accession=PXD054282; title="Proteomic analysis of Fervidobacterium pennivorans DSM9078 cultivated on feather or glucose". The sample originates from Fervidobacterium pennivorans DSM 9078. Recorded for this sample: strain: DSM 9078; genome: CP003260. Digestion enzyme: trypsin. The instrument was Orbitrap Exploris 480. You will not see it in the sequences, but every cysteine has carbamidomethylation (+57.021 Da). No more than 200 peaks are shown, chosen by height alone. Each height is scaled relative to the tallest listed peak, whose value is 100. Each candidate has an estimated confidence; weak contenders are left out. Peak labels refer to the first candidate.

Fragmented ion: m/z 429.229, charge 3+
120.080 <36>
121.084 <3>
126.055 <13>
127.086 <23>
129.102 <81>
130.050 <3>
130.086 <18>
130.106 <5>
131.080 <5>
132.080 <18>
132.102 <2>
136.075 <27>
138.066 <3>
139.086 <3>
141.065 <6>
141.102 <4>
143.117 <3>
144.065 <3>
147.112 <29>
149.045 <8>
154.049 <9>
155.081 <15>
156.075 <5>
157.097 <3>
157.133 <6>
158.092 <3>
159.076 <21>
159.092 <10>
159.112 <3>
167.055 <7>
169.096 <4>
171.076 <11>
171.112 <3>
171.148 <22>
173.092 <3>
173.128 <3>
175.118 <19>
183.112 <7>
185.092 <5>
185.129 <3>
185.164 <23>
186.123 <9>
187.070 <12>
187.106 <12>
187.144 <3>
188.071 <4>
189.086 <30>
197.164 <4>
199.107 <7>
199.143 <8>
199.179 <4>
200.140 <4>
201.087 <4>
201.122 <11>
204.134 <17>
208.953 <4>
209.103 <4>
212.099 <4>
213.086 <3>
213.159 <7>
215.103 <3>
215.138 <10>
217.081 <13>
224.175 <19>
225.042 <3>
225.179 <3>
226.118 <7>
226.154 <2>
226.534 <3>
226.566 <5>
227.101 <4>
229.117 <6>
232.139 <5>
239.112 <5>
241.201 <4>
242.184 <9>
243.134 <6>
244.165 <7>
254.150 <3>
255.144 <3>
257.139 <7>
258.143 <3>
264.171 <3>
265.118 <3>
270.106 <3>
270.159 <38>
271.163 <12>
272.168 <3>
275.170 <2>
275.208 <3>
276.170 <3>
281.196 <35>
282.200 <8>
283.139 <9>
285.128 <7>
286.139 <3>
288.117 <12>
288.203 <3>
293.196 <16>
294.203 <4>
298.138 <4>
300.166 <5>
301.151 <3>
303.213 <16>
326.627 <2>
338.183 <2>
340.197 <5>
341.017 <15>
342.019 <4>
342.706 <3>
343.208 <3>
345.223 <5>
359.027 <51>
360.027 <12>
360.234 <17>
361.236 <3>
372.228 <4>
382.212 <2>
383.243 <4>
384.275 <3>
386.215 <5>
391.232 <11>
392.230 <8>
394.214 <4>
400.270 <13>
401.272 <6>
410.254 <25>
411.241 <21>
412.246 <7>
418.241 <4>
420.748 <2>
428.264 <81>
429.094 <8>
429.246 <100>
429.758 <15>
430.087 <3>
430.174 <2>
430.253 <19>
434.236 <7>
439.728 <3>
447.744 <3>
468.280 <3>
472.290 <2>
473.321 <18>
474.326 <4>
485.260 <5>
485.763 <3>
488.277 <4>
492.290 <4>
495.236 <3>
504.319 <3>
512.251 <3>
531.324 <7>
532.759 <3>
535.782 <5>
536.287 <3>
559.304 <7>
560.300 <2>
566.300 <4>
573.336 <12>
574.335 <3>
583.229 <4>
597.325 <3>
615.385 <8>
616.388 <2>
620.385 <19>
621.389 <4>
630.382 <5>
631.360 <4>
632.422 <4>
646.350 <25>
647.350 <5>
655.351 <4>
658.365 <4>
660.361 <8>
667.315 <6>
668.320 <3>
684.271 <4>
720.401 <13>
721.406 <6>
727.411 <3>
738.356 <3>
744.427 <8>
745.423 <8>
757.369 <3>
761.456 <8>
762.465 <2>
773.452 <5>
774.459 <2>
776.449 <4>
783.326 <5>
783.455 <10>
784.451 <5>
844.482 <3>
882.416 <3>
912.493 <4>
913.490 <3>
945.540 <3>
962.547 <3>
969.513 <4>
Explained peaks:
175.12 y1 +R
303.21 y2 +K
418.24 y3 +D
531.32 y4 +L
660.36 y5 +E
773.45 y6 +L
844.48 y7 +A
945.54 y8 +T
566.30 y10²⁺ +GE
155.08 b2 +GP
212.10 b3 +G
158.09 y1-NH3
127.09 a2
774.46 y6 M+1
Shortlist:
1. GPGETALELDKR, fairly confident, 90%
Formula: C54H92N16O20; Bond coverage: 10 of 11; Protein: GTPase HflX (hflX, H9UAF7); Protein's organism: Fervidobacterium pennivorans; Observed mass: 1284.665 Da